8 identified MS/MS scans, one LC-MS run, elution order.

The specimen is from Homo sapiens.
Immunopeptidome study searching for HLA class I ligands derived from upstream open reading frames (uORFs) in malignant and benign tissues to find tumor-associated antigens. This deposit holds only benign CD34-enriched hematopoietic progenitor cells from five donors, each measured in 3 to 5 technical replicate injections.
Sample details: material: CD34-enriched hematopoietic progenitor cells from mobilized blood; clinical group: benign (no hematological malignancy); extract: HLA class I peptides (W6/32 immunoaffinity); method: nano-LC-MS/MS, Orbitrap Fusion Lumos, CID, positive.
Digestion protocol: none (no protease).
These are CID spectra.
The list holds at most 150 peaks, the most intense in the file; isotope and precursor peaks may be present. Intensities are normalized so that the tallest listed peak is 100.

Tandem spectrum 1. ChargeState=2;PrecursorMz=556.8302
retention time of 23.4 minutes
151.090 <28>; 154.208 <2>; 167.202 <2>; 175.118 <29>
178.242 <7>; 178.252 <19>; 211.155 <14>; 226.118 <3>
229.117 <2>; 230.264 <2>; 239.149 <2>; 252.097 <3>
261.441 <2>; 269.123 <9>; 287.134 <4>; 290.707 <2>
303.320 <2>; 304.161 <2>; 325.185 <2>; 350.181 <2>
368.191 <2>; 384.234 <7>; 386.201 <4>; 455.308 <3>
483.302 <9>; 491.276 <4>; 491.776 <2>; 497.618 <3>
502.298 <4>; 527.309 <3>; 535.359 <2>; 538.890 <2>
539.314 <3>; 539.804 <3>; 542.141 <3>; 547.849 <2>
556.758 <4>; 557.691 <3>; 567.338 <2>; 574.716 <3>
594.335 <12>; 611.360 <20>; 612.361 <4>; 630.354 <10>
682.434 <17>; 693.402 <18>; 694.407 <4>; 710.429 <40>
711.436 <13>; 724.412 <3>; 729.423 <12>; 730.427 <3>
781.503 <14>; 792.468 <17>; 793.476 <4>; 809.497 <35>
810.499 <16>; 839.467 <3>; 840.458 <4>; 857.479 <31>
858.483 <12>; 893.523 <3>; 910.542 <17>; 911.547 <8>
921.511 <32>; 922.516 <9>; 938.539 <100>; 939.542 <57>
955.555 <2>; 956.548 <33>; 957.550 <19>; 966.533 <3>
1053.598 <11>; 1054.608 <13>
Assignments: 175.118 (y1+), 304.161 (y2+), 502.298 (y4+), 630.354 (y5+), 729.423 (y6+), 857.479 (y7+), 956.548 (y8+), 384.234 (b3+), 483.302 (b4+), 611.360 (b5+), 710.429 (b6+), 809.497 (b7+), 938.539 (b8+), 287.134 (y2-NH3+), 386.201 (y3-NH3+), 839.467 (y7-H2O+), 840.458 (y7-NH3+), 239.149 (b2-NH3+), 594.335 (b5-NH3+), 693.402 (b6-NH3+), 792.468 (b7-NH3+), 921.511 (b8-NH3+), 455.308 (a4+), 682.434 (a6+), 781.503 (a7+), 910.542 (a8+), 229.117 (VE internal), 612.361 (b5+ 13C), 694.407 (b6-NH3+ 13C), 711.436 (b6+ 13C), 730.427 (y6+ 13C), 793.476 (b7-NH3+ 13C), 810.499 (b7+ 13C), 858.483 (y7+ 13C), 911.547 (a8+ 13C), 922.516 (b8-NH3+ 13C), 939.542 (b8+ 13C), 957.550 (y8+ 13C)
Top candidate: RVQVQVVER - confident

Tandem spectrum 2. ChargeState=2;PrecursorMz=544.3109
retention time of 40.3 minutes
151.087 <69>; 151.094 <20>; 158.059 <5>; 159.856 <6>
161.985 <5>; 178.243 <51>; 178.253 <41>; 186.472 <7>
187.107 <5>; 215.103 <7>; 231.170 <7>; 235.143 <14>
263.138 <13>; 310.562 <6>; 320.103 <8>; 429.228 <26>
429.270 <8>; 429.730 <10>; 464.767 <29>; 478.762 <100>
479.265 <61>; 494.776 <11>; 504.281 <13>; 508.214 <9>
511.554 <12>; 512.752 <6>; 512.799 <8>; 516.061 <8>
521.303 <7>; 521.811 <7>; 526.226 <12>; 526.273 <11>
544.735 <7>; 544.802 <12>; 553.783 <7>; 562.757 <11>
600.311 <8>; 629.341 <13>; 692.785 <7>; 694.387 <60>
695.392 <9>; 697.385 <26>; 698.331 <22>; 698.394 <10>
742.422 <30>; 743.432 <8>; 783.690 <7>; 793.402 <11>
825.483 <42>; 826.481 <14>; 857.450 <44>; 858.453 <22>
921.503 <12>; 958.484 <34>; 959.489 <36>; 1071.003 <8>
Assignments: 231.170 (y2+), 697.385 (y6+), 825.483 (y7+), 494.776 (y8++), 263.138 (b2+), 629.341 (b5+), 742.422 (b6+), 857.450 (b7+), 429.228 (b7++), 478.762 (b8++), 235.143 (a2+), 429.730 (b7++ 13C), 479.265 (b8++ 13C), 698.394 (y6+ 13C), 743.432 (b6+ 13C), 826.481 (y7+ 13C), 858.453 (b7+ 13C)
Top candidate: VYKTHIDVI - confident
Apparently also in the isolation window: KFIDTTSKF, charge 2, m/z 543.80; its peaks: 504.281 (b4+), 698.331 (y6+), 793.402 (b7+), 921.503 (b8+), 958.484 (y8+)

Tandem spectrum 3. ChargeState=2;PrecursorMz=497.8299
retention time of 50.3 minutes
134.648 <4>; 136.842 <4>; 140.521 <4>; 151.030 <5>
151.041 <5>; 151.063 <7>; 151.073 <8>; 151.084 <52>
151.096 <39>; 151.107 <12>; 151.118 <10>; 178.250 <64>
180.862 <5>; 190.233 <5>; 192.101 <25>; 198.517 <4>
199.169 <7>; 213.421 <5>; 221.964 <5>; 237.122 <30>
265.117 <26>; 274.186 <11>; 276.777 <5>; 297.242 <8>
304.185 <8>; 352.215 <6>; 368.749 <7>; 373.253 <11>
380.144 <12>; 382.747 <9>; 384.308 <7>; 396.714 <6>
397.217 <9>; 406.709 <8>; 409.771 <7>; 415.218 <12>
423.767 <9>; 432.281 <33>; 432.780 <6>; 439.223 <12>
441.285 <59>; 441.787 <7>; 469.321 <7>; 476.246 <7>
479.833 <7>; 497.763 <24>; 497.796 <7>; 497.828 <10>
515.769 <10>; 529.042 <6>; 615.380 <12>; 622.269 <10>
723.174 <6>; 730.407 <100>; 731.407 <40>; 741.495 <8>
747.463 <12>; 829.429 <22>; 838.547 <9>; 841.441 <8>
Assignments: 274.186 (y2+), 373.253 (y3+), 741.495 (y6+), 469.321 (y8++), 497.828 (prec++)
Top candidate: GPVVRLVVR - probable

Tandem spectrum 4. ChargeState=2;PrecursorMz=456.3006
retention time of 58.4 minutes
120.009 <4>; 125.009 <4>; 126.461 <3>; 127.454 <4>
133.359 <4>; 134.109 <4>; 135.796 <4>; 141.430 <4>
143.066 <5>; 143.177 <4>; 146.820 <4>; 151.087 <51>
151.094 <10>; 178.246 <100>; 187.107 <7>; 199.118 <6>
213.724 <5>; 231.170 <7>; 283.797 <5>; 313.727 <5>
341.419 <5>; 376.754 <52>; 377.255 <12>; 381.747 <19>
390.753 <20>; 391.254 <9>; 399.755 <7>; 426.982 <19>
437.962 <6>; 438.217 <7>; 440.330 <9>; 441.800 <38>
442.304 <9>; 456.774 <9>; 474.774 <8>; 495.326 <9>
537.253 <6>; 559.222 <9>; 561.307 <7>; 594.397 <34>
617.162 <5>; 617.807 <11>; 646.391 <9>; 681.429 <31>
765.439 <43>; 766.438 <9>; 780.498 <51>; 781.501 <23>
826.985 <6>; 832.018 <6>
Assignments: 231.170 (y2+), 399.755 (y8++), 495.326 (b5+), 594.397 (b6+), 681.429 (b7+), 780.498 (b8+), 390.753 (b8++), 381.747 (b8-H2O++), 391.254 (b8++ 13C), 781.501 (b8+ 13C)
Top candidate: LPKGVVSVL - confident

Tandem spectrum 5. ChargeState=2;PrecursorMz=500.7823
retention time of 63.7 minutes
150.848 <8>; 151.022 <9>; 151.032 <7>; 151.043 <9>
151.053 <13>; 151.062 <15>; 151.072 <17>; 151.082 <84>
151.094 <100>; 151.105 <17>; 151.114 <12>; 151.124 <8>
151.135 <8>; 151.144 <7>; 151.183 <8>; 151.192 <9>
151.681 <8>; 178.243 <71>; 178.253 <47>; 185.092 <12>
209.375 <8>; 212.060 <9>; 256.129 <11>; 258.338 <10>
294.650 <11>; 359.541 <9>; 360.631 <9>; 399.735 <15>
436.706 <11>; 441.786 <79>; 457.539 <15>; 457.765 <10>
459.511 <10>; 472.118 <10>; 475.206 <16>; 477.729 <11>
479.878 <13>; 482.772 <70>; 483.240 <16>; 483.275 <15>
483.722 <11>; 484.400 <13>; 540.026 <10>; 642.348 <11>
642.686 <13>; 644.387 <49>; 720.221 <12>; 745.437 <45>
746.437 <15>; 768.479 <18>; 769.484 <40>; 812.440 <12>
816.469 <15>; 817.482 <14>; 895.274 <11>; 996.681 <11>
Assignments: 644.387 (y5+), 745.437 (y6+), 816.469 (y7+), 185.092 (b2+), 256.129 (b3+), 812.440 (b7+), 399.735 (y7-H2O++), 746.437 (y6+ 13C)
Top candidate: SPATWRLGL - probable

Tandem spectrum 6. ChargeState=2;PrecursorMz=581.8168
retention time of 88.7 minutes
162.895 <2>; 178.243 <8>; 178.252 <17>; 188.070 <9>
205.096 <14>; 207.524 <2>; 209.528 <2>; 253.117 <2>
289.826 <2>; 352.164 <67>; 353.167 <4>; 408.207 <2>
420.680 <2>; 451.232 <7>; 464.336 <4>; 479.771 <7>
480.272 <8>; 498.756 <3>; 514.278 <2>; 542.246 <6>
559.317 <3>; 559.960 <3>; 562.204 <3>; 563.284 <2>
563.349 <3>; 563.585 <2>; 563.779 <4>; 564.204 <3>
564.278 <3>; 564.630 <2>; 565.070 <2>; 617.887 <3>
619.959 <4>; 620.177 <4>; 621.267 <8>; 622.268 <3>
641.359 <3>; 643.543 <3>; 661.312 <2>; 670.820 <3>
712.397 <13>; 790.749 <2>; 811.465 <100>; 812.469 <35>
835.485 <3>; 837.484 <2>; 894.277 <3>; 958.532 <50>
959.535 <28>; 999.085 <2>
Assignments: 205.096 (y1+), 352.164 (y2+), 451.232 (y3+), 641.359 (b5+), 712.397 (b6+), 811.465 (b7+), 958.532 (b8+), 479.771 (b8++), 353.167 (y2+ 13C), 480.272 (b8++ 13C), 812.469 (b7+ 13C), 959.535 (b8+ 13C)
Top candidate: RELELAVFW - confident

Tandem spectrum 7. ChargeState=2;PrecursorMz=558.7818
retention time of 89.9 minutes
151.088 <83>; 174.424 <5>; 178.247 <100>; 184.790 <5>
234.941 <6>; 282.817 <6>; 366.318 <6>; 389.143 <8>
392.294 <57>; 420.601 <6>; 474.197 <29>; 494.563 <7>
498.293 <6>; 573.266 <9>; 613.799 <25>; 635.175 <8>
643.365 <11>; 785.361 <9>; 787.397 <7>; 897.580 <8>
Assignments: 474.197 (y4+), 573.266 (y5+), 787.397 (y7+), 643.365 (b6+)
Top candidate: SELLTVPDGW - probable

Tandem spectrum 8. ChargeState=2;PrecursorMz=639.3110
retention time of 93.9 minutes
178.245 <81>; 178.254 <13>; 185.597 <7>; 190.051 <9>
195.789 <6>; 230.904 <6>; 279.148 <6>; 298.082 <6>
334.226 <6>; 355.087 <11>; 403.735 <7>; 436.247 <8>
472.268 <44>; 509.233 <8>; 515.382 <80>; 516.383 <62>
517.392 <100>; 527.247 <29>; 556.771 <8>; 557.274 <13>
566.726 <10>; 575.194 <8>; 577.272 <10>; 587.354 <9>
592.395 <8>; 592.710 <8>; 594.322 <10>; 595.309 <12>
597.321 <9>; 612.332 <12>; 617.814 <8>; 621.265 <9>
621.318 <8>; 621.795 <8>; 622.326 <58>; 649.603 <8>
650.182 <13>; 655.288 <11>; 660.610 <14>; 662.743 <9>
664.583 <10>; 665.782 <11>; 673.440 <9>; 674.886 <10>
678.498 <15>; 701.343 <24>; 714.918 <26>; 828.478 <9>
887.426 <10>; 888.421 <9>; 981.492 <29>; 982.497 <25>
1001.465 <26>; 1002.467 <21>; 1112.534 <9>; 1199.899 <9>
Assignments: 701.343 (y5+), 887.426 (y6+), 1001.465 (y7+), 577.272 (b4+), 981.492 (b7+), 1112.534 (b8+), 556.771 (b8++), 982.497 (b7+ 13C), 1002.467 (y7+ 13C)
Top candidate: IYNWFTRMF - probable